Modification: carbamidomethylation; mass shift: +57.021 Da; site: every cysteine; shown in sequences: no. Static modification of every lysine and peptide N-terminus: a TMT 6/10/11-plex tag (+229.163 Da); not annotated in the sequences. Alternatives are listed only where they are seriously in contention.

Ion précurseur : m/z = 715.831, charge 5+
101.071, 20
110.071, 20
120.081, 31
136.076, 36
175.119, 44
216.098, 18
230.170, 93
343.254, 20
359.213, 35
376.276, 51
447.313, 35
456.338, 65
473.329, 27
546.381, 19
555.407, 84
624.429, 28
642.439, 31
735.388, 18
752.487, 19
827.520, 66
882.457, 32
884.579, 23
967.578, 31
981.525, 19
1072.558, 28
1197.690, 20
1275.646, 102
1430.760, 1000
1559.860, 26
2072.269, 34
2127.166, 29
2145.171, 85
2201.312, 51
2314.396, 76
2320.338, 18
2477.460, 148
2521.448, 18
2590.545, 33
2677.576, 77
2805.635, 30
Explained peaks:
- y_1, 376.276
- y_2, 447.313
- y_3, 546.381
- y_6, 884.579
- y_12, 2072.269
- y_13, 2201.312
- y_14, 2314.396
- y_15, 2477.460
- y_17, 2677.576
- y_19, 2805.635
- b_1, 343.254
- b_2, 456.338
- b_3, 555.407
- b_4, 642.439
- b_6, 827.520
- b_4-H2O, 624.429
- b_5-H2O, 752.487
- b_8-H2O, 967.578
- internal GAS, 216.098
- immonium Q, 101.071
- immonium Y, 136.076
- cleaved tag, 230.170
Match: LLVSQGASIYIENKEEKTPLQVAK (confidence 0.99)
Mods: only the fixed ones | Calculated monoisotopic mass: 3574.1157 Da | Share of listed intensity explained: 40% | Source protein: 26S proteasome non-ATPase regulatory subunit 10 (PSMD10, O75832) | Residues: 190-213 | Protein's organism: Homo sapiens | Measured neutral mass: 3574.119 Da

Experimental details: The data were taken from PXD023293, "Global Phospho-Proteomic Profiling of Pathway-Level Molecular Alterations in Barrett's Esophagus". The sample under study is from Homo sapiens. Cleaved with trypsin. Instrument used: Q Exactive HF-X. Fragments with a clear isotope pattern were recalculated as singly charged ions.